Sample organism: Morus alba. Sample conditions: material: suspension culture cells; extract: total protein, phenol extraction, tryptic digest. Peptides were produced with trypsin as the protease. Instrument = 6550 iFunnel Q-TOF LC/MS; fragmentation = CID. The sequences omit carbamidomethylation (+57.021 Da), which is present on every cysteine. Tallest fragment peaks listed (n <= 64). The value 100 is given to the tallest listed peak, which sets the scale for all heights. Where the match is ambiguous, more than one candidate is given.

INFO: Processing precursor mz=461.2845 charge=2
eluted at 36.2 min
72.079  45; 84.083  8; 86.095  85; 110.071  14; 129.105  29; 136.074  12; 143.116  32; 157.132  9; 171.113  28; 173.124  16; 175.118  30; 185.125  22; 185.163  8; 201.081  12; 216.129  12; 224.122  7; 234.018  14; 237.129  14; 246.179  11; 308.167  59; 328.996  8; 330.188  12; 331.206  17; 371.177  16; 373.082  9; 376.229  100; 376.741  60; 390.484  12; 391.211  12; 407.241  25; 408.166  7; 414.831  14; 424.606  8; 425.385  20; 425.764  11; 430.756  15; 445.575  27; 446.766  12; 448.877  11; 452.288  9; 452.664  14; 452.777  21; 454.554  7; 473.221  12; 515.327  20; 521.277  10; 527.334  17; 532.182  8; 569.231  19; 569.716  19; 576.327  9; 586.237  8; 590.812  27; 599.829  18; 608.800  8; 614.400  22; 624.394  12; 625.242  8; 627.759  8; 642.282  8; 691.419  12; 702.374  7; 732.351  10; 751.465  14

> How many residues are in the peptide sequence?
Its length is 8 residues.

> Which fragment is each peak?
72.079: V immonium; 86.095: L/I immonium; 110.071: H immonium; 143.116: a2; 171.113: b2; 175.118: y1; 308.167: b3; 376.229: y6^2; 407.241: b4; 425.764: y7^2; 452.288: precursor-H2O^2; 452.777: precursor-NH3^2; 515.327: y4; 521.277: b5; 614.400: y5; 751.465: y6

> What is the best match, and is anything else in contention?
AVHVNLIR
How sure: very high, 99%

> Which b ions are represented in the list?
b2, b3, b4 and b5.

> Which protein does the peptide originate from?
UBA and UBX domain-containing protein (L484_014152, W9RY20, Morus notabilis), residues 162 to 169.

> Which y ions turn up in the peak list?
y1, y4, y5, y6 and y7.

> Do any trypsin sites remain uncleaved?
No, none.